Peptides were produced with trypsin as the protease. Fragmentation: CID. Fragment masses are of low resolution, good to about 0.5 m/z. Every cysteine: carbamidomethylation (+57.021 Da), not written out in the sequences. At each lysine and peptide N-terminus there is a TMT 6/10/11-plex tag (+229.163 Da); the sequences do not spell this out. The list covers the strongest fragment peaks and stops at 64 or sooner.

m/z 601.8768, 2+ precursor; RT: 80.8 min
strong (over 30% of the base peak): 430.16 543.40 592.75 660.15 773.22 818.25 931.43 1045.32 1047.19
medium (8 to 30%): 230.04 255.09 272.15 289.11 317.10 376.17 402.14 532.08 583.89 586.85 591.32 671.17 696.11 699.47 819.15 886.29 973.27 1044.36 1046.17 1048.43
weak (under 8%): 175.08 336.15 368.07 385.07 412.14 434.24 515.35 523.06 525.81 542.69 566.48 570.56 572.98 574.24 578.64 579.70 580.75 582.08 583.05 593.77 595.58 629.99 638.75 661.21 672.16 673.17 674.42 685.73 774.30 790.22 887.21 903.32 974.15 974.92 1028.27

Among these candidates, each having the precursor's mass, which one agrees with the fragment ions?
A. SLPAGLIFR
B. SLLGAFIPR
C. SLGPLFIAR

B, that is, SLLGAFIPR. For the b and y ions, the match counts are 6 for A, 14 for B and 7 for C.

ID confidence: firm
Interpreted peaks:
175.08 → y1 +R
272.15 → y2 +P
385.07 → y3 +I
532.08 → y4 +F
660.15 → y6 +GA
773.22 → y7 +L
886.29 → y8 +L
317.10 → b1 +S
430.16 → b2 +L
543.40 → b3 +L
671.17 → b5 +GA
818.25 → b6 +F
931.43 → b7 +I
1028.27 → b8 +P
255.09 → y2-NH3
368.07 → y3-NH3
412.14 → b2-H2O
582.08 → b4-H2O
289.11 → a1
402.14 → a2
592.75 → p-H2O++
661.21 → y6 isotope
672.16 → b5 isotope
774.30 → y7 isotope
819.15 → b6 isotope
887.21 → y8 isotope